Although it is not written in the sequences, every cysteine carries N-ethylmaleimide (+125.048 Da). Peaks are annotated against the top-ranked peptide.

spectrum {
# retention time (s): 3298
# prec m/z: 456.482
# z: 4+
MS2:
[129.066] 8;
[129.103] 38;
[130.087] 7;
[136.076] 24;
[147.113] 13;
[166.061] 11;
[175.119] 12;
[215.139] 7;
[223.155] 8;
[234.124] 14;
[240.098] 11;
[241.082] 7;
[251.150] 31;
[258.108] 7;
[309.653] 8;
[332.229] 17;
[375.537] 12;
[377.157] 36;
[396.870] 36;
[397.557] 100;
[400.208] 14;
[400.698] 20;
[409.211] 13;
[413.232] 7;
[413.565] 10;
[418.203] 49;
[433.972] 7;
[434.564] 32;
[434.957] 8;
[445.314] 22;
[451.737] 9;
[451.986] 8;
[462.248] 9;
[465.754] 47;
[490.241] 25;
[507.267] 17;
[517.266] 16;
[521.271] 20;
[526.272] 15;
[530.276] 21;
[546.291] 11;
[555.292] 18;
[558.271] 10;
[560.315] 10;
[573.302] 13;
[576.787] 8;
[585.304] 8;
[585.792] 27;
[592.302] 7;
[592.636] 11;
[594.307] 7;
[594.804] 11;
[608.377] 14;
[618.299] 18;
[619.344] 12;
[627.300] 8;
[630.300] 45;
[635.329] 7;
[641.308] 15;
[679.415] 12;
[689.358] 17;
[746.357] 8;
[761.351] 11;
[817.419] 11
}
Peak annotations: y1-H2O = 129.103, y1-NH3 = 130.087, y1 = 147.113, b2-H2O = 240.098, b2-NH3 = 241.082, b2 = 258.108, b5-H2O^2 = 309.653, b3-H2O = 377.157, y6-H2O^2 = 400.208, y6-NH3^2 = 400.698, y6^2 = 409.211, y7^2 = 465.754, b4-H2O = 490.241, int. QHLQ = 507.267, y8-H2O^2 = 521.271, y8^2 = 530.276, y4 = 560.315, y9-H2O^2 = 585.304, y9-NH3^2 = 585.792, y9^2 = 594.307, b5-H2O = 618.299, y5 = 689.358, b6-H2O = 746.357, y6 = 817.419
Shortlist: {"EQHLQQELQEQREK": "99%"}
Monoisotopic mass: 1821.8969 Da; Explained intensity: 38%; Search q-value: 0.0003; Organism: Drosophila melanogaster; Observed mass: 1821.899 Da
Likely co-fragmented peptide: MKETAEAYLGKK (3+, m/z 456.91): y3 = 332.229, y4 = 445.314, y5 = 608.377, y6 = 679.415, b7 = 761.351

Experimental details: Material from Drosophila melanogaster was analysed. The protein sample was treated with trypsin for digestion. The spectra come from Q Exactive Plus, and fragmentation was by HCD.